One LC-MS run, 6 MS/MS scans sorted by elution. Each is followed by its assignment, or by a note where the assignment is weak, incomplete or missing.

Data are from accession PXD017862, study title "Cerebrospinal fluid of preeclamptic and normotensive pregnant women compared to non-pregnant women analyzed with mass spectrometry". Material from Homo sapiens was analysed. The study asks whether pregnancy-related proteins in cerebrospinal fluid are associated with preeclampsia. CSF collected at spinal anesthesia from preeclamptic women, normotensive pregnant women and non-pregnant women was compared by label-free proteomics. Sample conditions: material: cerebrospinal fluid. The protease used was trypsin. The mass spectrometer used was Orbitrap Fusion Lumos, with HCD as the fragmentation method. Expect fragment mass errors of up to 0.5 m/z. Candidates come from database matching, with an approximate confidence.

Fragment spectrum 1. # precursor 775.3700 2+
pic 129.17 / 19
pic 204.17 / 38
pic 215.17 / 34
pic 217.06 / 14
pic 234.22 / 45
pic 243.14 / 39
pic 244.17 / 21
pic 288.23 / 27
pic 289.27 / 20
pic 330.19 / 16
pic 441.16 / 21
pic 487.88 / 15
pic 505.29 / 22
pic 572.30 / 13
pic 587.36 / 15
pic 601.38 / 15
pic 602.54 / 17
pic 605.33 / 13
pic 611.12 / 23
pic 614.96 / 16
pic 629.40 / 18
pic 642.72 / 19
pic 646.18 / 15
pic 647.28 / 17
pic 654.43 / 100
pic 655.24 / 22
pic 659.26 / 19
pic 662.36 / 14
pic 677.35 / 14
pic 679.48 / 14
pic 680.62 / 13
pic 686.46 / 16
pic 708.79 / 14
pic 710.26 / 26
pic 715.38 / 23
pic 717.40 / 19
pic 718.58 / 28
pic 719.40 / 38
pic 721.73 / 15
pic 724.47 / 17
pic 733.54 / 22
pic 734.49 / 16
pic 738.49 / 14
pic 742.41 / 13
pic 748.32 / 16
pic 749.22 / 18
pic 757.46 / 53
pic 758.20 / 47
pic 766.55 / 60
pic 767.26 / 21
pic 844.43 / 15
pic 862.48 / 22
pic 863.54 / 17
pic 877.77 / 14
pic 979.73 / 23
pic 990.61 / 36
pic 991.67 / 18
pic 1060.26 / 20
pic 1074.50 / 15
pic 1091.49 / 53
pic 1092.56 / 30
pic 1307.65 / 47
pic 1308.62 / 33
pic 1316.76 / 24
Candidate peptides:
1) IESQ[Deamidated]TQEEVRDSK, probability 90%
2) IESQTQ[Deamidated]EEVRDSK, probability 5%
The fragments leave the site open.
Share of listed intensity explained: 47%
Assignments (top candidate):
pic 129.17 / 19 "y1-H2O"
pic 204.17 / 38 "unknown"
pic 215.17 / 34 "a2"
pic 217.06 / 14 "unknown"
pic 234.22 / 45 "y2"
pic 243.14 / 39 "b2"
pic 244.17 / 21 "unknown"
pic 288.23 / 27 "unknown"
pic 289.27 / 20 "unknown"
pic 330.19 / 16 "b3"
pic 441.16 / 21 "b4-H2O"
pic 487.88 / 15 "unknown"
pic 505.29 / 22 "y4"
pic 572.30 / 13 "unknown"
pic 587.36 / 15 "y5-NH3"
pic 601.38 / 15 "b10²⁺"
pic 602.54 / 17 "unknown"
pic 605.33 / 13 "unknown"
pic 611.12 / 23 "y10²⁺"
pic 614.96 / 16 "unknown"
pic 629.40 / 18 "unknown"
pic 642.72 / 19 "unknown"
pic 646.18 / 15 "unknown"
pic 647.28 / 17 "unknown"
pic 654.43 / 100 "y11²⁺"
pic 655.24 / 22 "unknown"
pic 659.26 / 19 "unknown"
pic 662.36 / 14 "unknown"
pic 677.35 / 14 "unknown"
pic 679.48 / 14 "unknown"
pic 680.62 / 13 "unknown"
pic 686.46 / 16 "unknown"
pic 708.79 / 14 "unknown"
pic 710.26 / 26 "unknown"
pic 715.38 / 23 "y6-H2O"
pic 717.40 / 19 "unknown"
pic 718.58 / 28 "unknown"
pic 719.40 / 38 "unknown"
pic 721.73 / 15 "unknown"
pic 724.47 / 17 "unknown"
pic 733.54 / 22 "y6"
pic 734.49 / 16 "unknown"
pic 738.49 / 14 "unknown"
pic 742.41 / 13 "unknown"
pic 748.32 / 16 "unknown"
pic 749.22 / 18 "unknown"
pic 757.46 / 53 "unknown"
pic 758.20 / 47 "unknown"
pic 766.55 / 60 "p-H2O²⁺"
pic 767.26 / 21 "unknown"
pic 844.43 / 15 "y7-H2O"
pic 862.48 / 22 "y7"
pic 863.54 / 17 "unknown"
pic 877.77 / 14 "unknown"
pic 979.73 / 23 "unknown"
pic 990.61 / 36 "y8"
pic 991.67 / 18 "y8 isotope"
pic 1060.26 / 20 "unknown"
pic 1074.50 / 15 "unknown"
pic 1091.49 / 53 "y9"
pic 1092.56 / 30 "y9 isotope"
pic 1307.65 / 47 "y11"
pic 1308.62 / 33 "y11 isotope"
pic 1316.76 / 24 "b11"

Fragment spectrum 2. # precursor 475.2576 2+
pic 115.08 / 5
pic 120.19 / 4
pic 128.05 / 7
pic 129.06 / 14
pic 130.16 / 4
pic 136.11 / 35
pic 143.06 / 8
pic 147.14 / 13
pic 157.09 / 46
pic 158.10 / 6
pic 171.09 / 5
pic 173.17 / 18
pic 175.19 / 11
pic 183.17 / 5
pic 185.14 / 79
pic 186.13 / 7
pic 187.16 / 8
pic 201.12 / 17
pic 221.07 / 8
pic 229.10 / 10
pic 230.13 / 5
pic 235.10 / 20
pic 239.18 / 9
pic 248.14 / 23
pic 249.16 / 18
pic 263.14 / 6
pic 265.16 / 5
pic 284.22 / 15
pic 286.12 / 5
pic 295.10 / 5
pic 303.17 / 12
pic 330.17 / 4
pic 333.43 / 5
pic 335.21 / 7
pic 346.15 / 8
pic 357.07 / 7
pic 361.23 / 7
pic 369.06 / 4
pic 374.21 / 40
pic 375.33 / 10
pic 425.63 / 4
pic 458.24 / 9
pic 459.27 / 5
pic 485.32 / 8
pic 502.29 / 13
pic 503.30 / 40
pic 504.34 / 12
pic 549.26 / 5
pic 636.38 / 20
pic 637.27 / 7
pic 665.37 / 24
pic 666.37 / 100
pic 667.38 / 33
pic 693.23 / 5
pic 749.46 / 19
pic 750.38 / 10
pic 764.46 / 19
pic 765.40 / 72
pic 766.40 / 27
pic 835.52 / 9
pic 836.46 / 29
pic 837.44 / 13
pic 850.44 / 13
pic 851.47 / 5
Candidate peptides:
1) LAVYQ[Deamidated]AGAR, probability 90%
Share of listed intensity explained: 58%
Assignments:
pic 115.08 / 5 "unknown"
pic 120.19 / 4 "unknown"
pic 128.05 / 7 "unknown"
pic 129.06 / 14 "unknown"
pic 130.16 / 4 "unknown"
pic 136.11 / 35 "immonium Y"
pic 143.06 / 8 "unknown"
pic 147.14 / 13 "unknown"
pic 157.09 / 46 "a2 or y1-H2O"
pic 158.10 / 6 "unknown"
pic 171.09 / 5 "unknown"
pic 173.17 / 18 "unknown"
pic 175.19 / 11 "y1"
pic 183.17 / 5 "unknown"
pic 185.14 / 79 "b2"
pic 186.13 / 7 "unknown"
pic 187.16 / 8 "unknown"
pic 201.12 / 17 "unknown"
pic 221.07 / 8 "unknown"
pic 229.10 / 10 "y2-NH3"
pic 230.13 / 5 "unknown"
pic 235.10 / 20 "unknown"
pic 239.18 / 9 "unknown"
pic 248.14 / 23 "unknown"
pic 249.16 / 18 "unknown"
pic 263.14 / 6 "unknown"
pic 265.16 / 5 "unknown"
pic 284.22 / 15 "b3"
pic 286.12 / 5 "y3-NH3"
pic 295.10 / 5 "unknown"
pic 303.17 / 12 "y3"
pic 330.17 / 4 "unknown"
pic 333.43 / 5 "unknown"
pic 335.21 / 7 "unknown"
pic 346.15 / 8 "unknown"
pic 357.07 / 7 "unknown"
pic 361.23 / 7 "unknown"
pic 369.06 / 4 "unknown"
pic 374.21 / 40 "y4"
pic 375.33 / 10 "y4 isotope"
pic 425.63 / 4 "unknown"
pic 458.24 / 9 "unknown"
pic 459.27 / 5 "unknown"
pic 485.32 / 8 "y5-H2O"
pic 502.29 / 13 "unknown"
pic 503.30 / 40 "y5"
pic 504.34 / 12 "y5 isotope"
pic 549.26 / 5 "unknown"
pic 636.38 / 20 "unknown"
pic 637.27 / 7 "unknown"
pic 665.37 / 24 "unknown"
pic 666.37 / 100 "y6"
pic 667.38 / 33 "y6 isotope"
pic 693.23 / 5 "unknown"
pic 749.46 / 19 "unknown"
pic 750.38 / 10 "unknown"
pic 764.46 / 19 "unknown"
pic 765.40 / 72 "y7"
pic 766.40 / 27 "y7 isotope"
pic 835.52 / 9 "unknown"
pic 836.46 / 29 "y8"
pic 837.44 / 13 "y8 isotope"
pic 850.44 / 13 "unknown"
pic 851.47 / 5 "unknown"

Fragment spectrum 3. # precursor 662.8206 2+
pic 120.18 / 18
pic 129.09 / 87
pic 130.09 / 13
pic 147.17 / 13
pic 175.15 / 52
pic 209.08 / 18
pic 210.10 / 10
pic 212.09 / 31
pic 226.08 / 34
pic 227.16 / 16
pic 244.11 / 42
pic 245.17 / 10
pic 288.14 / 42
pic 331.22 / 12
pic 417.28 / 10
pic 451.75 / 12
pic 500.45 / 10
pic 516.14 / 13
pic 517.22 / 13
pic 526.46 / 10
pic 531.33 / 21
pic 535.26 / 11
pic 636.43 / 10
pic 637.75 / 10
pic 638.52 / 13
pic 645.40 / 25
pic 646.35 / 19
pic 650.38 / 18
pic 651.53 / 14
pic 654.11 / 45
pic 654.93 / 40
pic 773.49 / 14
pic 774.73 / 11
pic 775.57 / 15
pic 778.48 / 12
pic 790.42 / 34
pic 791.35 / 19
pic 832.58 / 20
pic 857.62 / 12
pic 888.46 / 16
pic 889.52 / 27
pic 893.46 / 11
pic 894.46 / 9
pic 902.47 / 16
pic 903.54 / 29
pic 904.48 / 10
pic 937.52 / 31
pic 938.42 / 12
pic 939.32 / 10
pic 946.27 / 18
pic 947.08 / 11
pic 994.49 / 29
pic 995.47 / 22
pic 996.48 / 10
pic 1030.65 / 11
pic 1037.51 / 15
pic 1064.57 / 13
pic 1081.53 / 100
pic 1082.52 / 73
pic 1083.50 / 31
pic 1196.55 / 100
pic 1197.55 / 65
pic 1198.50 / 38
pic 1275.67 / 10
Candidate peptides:
1) KDSGFQMNQ[Deamidated]LR, probability 98%
Share of listed intensity explained: 52%
Assignments:
pic 120.18 / 18 "immonium F"
pic 129.09 / 87 "unknown"
pic 130.09 / 13 "unknown"
pic 147.17 / 13 "unknown"
pic 175.15 / 52 "y1"
pic 209.08 / 18 "unknown"
pic 210.10 / 10 "unknown"
pic 212.09 / 31 "unknown"
pic 226.08 / 34 "b2-H2O"
pic 227.16 / 16 "unknown"
pic 244.11 / 42 "b2"
pic 245.17 / 10 "unknown"
pic 288.14 / 42 "y2"
pic 331.22 / 12 "b3"
pic 417.28 / 10 "y3"
pic 451.75 / 12 "unknown"
pic 500.45 / 10 "unknown"
pic 516.14 / 13 "unknown"
pic 517.22 / 13 "unknown"
pic 526.46 / 10 "unknown"
pic 531.33 / 21 "y4"
pic 535.26 / 11 "b5"
pic 636.43 / 10 "unknown"
pic 637.75 / 10 "unknown"
pic 638.52 / 13 "unknown"
pic 645.40 / 25 "b6-H2O or y5-NH3"
pic 646.35 / 19 "unknown"
pic 650.38 / 18 "unknown"
pic 651.53 / 14 "unknown"
pic 654.11 / 45 "p-H2O²⁺"
pic 654.93 / 40 "unknown"
pic 773.49 / 14 "unknown"
pic 774.73 / 11 "unknown"
pic 775.57 / 15 "unknown"
pic 778.48 / 12 "unknown"
pic 790.42 / 34 "y6"
pic 791.35 / 19 "y6 isotope"
pic 832.58 / 20 "unknown"
pic 857.62 / 12 "unknown"
pic 888.46 / 16 "unknown"
pic 889.52 / 27 "unknown"
pic 893.46 / 11 "unknown"
pic 894.46 / 9 "unknown"
pic 902.47 / 16 "unknown"
pic 903.54 / 29 "unknown"
pic 904.48 / 10 "unknown"
pic 937.52 / 31 "y7"
pic 938.42 / 12 "y7 isotope"
pic 939.32 / 10 "unknown"
pic 946.27 / 18 "unknown"
pic 947.08 / 11 "unknown"
pic 994.49 / 29 "y8"
pic 995.47 / 22 "y8 isotope"
pic 996.48 / 10 "unknown"
pic 1030.65 / 11 "unknown"
pic 1037.51 / 15 "b9"
pic 1064.57 / 13 "unknown"
pic 1081.53 / 100 "y9"
pic 1082.52 / 73 "y9 isotope"
pic 1083.50 / 31 "unknown"
pic 1196.55 / 100 "y10"
pic 1197.55 / 65 "y10 isotope"
pic 1198.50 / 38 "unknown"
pic 1275.67 / 10 "unknown"

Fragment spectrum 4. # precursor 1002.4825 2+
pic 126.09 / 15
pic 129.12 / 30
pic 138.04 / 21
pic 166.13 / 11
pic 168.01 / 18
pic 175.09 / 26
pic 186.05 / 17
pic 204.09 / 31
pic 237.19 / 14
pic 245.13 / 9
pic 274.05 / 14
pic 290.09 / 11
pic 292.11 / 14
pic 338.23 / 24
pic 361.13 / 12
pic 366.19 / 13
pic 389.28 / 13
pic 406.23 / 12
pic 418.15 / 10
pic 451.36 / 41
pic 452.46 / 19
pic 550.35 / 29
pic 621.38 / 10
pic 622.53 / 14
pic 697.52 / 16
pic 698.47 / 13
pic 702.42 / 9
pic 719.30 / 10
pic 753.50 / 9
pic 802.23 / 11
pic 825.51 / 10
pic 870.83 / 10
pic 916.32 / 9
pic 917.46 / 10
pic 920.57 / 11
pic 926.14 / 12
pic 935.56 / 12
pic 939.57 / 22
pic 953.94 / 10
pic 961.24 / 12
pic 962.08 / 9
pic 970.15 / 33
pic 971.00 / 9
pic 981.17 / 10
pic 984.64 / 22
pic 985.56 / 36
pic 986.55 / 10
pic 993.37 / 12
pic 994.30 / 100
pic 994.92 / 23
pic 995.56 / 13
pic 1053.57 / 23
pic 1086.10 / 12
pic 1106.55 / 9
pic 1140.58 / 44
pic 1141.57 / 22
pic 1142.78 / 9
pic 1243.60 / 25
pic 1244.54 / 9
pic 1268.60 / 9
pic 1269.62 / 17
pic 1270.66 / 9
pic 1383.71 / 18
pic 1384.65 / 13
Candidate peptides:
1) KYNSQN[Deamidated]QSNNQFVLYR, probability 60%
2) KYNSQNQ[Deamidated]SNNQFVLYR, probability 25%
3) KYNSQ[Deamidated]NQSNNQFVLYR, probability 10%
The fragments leave the site open.
Assignments (top candidate):
pic 126.09 / 15 "unknown"
pic 129.12 / 30 "unknown"
pic 138.04 / 21 "unknown"
pic 166.13 / 11 "unknown"
pic 168.01 / 18 "unknown"
pic 175.09 / 26 "y1"
pic 186.05 / 17 "unknown"
pic 204.09 / 31 "unknown"
pic 237.19 / 14 "unknown"
pic 245.13 / 9 "unknown"
pic 274.05 / 14 "unknown"
pic 290.09 / 11 "unknown"
pic 292.11 / 14 "b2"
pic 338.23 / 24 "y2"
pic 361.13 / 12 "unknown"
pic 366.19 / 13 "unknown"
pic 389.28 / 13 "b3-NH3"
pic 406.23 / 12 "b3"
pic 418.15 / 10 "unknown"
pic 451.36 / 41 "y3"
pic 452.46 / 19 "unknown"
pic 550.35 / 29 "y4"
pic 621.38 / 10 "b5"
pic 622.53 / 14 "unknown"
pic 697.52 / 16 "y5"
pic 698.47 / 13 "unknown"
pic 702.42 / 9 "unknown"
pic 719.30 / 10 "b6-NH3"
pic 753.50 / 9 "unknown"
pic 802.23 / 11 "unknown"
pic 825.51 / 10 "y6"
pic 870.83 / 10 "unknown"
pic 916.32 / 9 "unknown"
pic 917.46 / 10 "unknown"
pic 920.57 / 11 "unknown"
pic 926.14 / 12 "unknown"
pic 935.56 / 12 "unknown"
pic 939.57 / 22 "y7"
pic 953.94 / 10 "unknown"
pic 961.24 / 12 "unknown"
pic 962.08 / 9 "unknown"
pic 970.15 / 33 "unknown"
pic 971.00 / 9 "unknown"
pic 981.17 / 10 "unknown"
pic 984.64 / 22 "unknown"
pic 985.56 / 36 "unknown"
pic 986.55 / 10 "unknown"
pic 993.37 / 12 "p-H2O²⁺"
pic 994.30 / 100 "unknown"
pic 994.92 / 23 "unknown"
pic 995.56 / 13 "unknown"
pic 1053.57 / 23 "y8"
pic 1086.10 / 12 "unknown"
pic 1106.55 / 9 "unknown"
pic 1140.58 / 44 "y9"
pic 1141.57 / 22 "y9 isotope"
pic 1142.78 / 9 "unknown"
pic 1243.60 / 25 "unknown"
pic 1244.54 / 9 "unknown"
pic 1268.60 / 9 "y10"
pic 1269.62 / 17 "unknown"
pic 1270.66 / 9 "unknown"
pic 1383.71 / 18 "y11"
pic 1384.65 / 13 "y11 isotope"

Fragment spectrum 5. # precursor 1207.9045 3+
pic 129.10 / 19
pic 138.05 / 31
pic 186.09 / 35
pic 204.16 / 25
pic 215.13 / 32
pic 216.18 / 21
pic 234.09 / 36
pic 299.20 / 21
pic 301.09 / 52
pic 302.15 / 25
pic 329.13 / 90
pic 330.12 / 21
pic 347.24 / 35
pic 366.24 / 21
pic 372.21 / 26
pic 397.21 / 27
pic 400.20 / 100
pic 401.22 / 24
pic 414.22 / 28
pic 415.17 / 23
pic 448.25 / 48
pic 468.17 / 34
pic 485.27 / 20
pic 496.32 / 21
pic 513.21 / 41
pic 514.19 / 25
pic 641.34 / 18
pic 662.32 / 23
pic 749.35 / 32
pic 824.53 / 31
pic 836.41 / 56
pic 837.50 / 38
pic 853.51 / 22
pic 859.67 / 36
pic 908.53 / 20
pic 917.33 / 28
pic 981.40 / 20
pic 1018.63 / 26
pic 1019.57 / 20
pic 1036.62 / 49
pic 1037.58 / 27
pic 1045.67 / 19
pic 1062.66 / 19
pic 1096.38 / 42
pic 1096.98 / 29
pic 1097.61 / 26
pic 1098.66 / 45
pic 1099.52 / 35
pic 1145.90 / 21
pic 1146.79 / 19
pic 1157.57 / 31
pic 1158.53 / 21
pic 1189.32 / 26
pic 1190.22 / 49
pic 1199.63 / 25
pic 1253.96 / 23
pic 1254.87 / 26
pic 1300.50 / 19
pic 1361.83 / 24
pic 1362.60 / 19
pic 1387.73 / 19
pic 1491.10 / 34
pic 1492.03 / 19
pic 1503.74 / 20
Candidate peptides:
1) VDNALQSGN[Deamidated]SQESVTEQDSKDSTYSLSSTLTLSK at M+1, probability 50%
2) VDNALQSGNSQ[Deamidated]ESVTEQDSKDSTYSLSSTLTLSK at M+1, probability 25%
3) something else, probability 25%
Assignments (top candidate):
pic 129.10 / 19 "y1-H2O"
pic 138.05 / 31 "unknown"
pic 186.09 / 35 "unknown"
pic 204.16 / 25 "unknown"
pic 215.13 / 32 "b2"
pic 216.18 / 21 "unknown"
pic 234.09 / 36 "y2"
pic 299.20 / 21 "unknown"
pic 301.09 / 52 "a3"
pic 302.15 / 25 "unknown"
pic 329.13 / 90 "b3"
pic 330.12 / 21 "unknown"
pic 347.24 / 35 "y3"
pic 366.24 / 21 "unknown"
pic 372.21 / 26 "a4"
pic 397.21 / 27 "unknown"
pic 400.20 / 100 "b4"
pic 401.22 / 24 "b4 isotope"
pic 414.22 / 28 "unknown"
pic 415.17 / 23 "unknown"
pic 448.25 / 48 "y4"
pic 468.17 / 34 "unknown"
pic 485.27 / 20 "a5"
pic 496.32 / 21 "unknown"
pic 513.21 / 41 "b5"
pic 514.19 / 25 "unknown"
pic 641.34 / 18 "b6"
pic 662.32 / 23 "y6"
pic 749.35 / 32 "y7"
pic 824.53 / 31 "unknown"
pic 836.41 / 56 "y8"
pic 837.50 / 38 "y8 isotope"
pic 853.51 / 22 "unknown"
pic 859.67 / 36 "y16²⁺"
pic 908.53 / 20 "unknown"
pic 917.33 / 28 "y17²⁺"
pic 981.40 / 20 "y18²⁺"
pic 1018.63 / 26 "y10-H2O"
pic 1019.57 / 20 "unknown"
pic 1036.62 / 49 "y10"
pic 1037.58 / 27 "y10 isotope"
pic 1045.67 / 19 "y19²⁺"
pic 1062.66 / 19 "unknown"
pic 1096.38 / 42 "y20²⁺"
pic 1096.98 / 29 "unknown"
pic 1097.61 / 26 "unknown"
pic 1098.66 / 45 "unknown"
pic 1099.52 / 35 "unknown"
pic 1145.90 / 21 "y21²⁺"
pic 1146.79 / 19 "unknown"
pic 1157.57 / 31 "unknown"
pic 1158.53 / 21 "unknown"
pic 1189.32 / 26 "y22²⁺"
pic 1190.22 / 49 "unknown"
pic 1199.63 / 25 "y11"
pic 1253.96 / 23 "y23²⁺"
pic 1254.87 / 26 "unknown"
pic 1300.50 / 19 "unknown"
pic 1361.83 / 24 "unknown"
pic 1362.60 / 19 "unknown"
pic 1387.73 / 19 "y13"
pic 1491.10 / 34 "y28²⁺"
pic 1492.03 / 19 "unknown"
pic 1503.74 / 20 "unknown"

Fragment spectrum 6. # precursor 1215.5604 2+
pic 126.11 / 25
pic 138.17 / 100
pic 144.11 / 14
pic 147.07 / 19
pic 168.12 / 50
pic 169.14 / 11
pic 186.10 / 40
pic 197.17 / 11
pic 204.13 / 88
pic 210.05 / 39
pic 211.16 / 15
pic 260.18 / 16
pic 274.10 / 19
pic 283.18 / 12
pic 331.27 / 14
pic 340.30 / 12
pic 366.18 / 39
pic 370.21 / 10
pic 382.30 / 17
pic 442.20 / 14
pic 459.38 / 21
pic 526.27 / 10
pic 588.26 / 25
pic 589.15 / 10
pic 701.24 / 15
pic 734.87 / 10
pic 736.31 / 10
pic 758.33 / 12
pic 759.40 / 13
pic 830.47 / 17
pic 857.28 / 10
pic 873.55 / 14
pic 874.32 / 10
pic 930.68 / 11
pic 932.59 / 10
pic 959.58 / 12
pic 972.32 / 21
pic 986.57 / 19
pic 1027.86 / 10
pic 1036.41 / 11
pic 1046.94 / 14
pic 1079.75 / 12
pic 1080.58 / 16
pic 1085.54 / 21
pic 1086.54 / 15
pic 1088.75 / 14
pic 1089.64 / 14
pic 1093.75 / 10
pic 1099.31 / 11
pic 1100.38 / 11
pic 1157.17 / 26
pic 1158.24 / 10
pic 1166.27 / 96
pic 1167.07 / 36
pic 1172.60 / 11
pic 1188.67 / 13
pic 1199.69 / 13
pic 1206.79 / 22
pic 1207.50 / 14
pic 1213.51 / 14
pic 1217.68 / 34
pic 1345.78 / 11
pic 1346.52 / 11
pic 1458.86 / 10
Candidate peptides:
1) VPGQGSSEDDLQEEEQ[Deamidated]IEQAIK, probability 98%
Share of listed intensity explained: 35%
Assignments:
pic 126.11 / 25 "unknown"
pic 138.17 / 100 "unknown"
pic 144.11 / 14 "unknown"
pic 147.07 / 19 "y1"
pic 168.12 / 50 "unknown"
pic 169.14 / 11 "unknown"
pic 186.10 / 40 "unknown"
pic 197.17 / 11 "b2"
pic 204.13 / 88 "unknown"
pic 210.05 / 39 "unknown"
pic 211.16 / 15 "unknown"
pic 260.18 / 16 "y2"
pic 274.10 / 19 "unknown"
pic 283.18 / 12 "unknown"
pic 331.27 / 14 "y3"
pic 340.30 / 12 "unknown"
pic 366.18 / 39 "unknown"
pic 370.21 / 10 "unknown"
pic 382.30 / 17 "b4"
pic 442.20 / 14 "y4-NH3"
pic 459.38 / 21 "y4"
pic 526.27 / 10 "b6"
pic 588.26 / 25 "y5"
pic 589.15 / 10 "y5 isotope"
pic 701.24 / 15 "y6"
pic 734.87 / 10 "unknown"
pic 736.31 / 10 "unknown"
pic 758.33 / 12 "unknown"
pic 759.40 / 13 "unknown"
pic 830.47 / 17 "y7"
pic 857.28 / 10 "b9"
pic 873.55 / 14 "unknown"
pic 874.32 / 10 "unknown"
pic 930.68 / 11 "unknown"
pic 932.59 / 10 "unknown"
pic 959.58 / 12 "y8"
pic 972.32 / 21 "b10"
pic 986.57 / 19 "unknown"
pic 1027.86 / 10 "unknown"
pic 1036.41 / 11 "unknown"
pic 1046.94 / 14 "unknown"
pic 1079.75 / 12 "unknown"
pic 1080.58 / 16 "unknown"
pic 1085.54 / 21 "b11"
pic 1086.54 / 15 "b11 isotope"
pic 1088.75 / 14 "unknown"
pic 1089.64 / 14 "unknown"
pic 1093.75 / 10 "unknown"
pic 1099.31 / 11 "unknown"
pic 1100.38 / 11 "unknown"
pic 1157.17 / 26 "unknown"
pic 1158.24 / 10 "unknown"
pic 1166.27 / 96 "y21²⁺"
pic 1167.07 / 36 "unknown"
pic 1172.60 / 11 "unknown"
pic 1188.67 / 13 "unknown"
pic 1199.69 / 13 "unknown"
pic 1206.79 / 22 "p-H2O²⁺"
pic 1207.50 / 14 "unknown"
pic 1213.51 / 14 "b12"
pic 1217.68 / 34 "y10"
pic 1345.78 / 11 "y11"
pic 1346.52 / 11 "unknown"
pic 1458.86 / 10 "y12"